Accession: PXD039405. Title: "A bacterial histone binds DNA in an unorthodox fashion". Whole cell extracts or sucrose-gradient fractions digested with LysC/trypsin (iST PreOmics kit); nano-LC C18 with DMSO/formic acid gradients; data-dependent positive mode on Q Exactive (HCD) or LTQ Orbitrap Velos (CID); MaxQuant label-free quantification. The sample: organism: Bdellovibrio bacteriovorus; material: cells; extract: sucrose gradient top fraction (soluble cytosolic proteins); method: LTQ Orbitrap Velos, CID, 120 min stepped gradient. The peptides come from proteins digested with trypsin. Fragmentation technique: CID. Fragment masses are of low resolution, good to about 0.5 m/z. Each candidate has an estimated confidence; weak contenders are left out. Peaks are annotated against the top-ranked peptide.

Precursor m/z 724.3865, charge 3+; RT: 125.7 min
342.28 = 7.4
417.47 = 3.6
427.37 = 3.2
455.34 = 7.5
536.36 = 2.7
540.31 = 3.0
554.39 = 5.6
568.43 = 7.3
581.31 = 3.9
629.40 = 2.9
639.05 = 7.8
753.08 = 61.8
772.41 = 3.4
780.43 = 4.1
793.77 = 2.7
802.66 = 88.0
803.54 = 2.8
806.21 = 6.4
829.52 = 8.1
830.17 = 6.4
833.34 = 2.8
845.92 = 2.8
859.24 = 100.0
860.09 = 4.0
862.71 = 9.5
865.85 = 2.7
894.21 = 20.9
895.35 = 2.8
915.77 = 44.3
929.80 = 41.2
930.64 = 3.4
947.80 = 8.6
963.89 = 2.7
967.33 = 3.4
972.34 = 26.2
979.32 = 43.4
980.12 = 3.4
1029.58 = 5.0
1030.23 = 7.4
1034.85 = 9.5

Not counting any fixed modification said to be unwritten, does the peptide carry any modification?
No modifications to list.

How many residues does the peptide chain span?
It has 19 residues.

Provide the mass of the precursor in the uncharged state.
2170.138 Da. Working: subtract the proton mass 1.00728 from the m/z, then multiply by 3.

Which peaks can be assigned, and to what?
342.28 -> b3, 427.37 -> a4, 455.34 -> b4, 568.43 -> b5, 581.31 -> y10++, 629.40 -> y5, 639.05 -> y11++, 753.08 -> y13++, 780.43 -> b7, 802.66 -> y14++, 859.24 -> y15++, 915.77 -> y16++, 972.34 -> y17++, 1029.58 -> y18++

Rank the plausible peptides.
{"LDIILVIDDSNSMLPDNRK": "99%"}